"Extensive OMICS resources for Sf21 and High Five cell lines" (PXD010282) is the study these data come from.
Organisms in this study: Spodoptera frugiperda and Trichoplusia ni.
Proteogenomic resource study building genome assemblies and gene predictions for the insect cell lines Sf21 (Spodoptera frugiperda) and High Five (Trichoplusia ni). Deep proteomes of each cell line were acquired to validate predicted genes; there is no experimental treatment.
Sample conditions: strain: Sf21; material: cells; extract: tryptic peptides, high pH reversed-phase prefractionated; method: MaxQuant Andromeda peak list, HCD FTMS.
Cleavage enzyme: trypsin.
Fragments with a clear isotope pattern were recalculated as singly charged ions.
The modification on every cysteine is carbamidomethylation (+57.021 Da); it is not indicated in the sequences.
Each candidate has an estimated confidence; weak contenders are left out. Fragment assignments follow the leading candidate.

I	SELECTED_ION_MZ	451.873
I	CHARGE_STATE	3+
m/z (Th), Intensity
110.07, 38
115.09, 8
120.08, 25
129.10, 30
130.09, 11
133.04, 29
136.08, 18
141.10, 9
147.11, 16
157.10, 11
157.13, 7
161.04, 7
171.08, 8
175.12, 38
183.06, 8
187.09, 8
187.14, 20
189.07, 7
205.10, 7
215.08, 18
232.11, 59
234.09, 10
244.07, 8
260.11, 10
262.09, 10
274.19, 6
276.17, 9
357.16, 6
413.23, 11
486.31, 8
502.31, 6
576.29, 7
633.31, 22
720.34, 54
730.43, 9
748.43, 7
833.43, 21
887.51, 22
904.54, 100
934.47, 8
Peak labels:
175.12 → y1
276.17 → y2
413.23 → y3
576.29 → y4
633.31 → y5
720.34 → y6
833.43 → y7
934.47 → y8
260.11 → b2
133.04 → a1
232.11 → a2
234.09 → internal CT-CO
244.07 → internal CT-H2O
262.09 → internal CT
110.07 → imm H
136.08 → imm Y
Ranked matches:
* CVCTLSGYHTR (confidence 0.99)
Modifications: only the fixed ones | Chemical formula: C55H88N18O18S2 | Calculated mass: 1352.5965 Da | Backbone bonds with an ion: 9 of 10 | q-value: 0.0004 | Order not shown by the fragments: C1-V2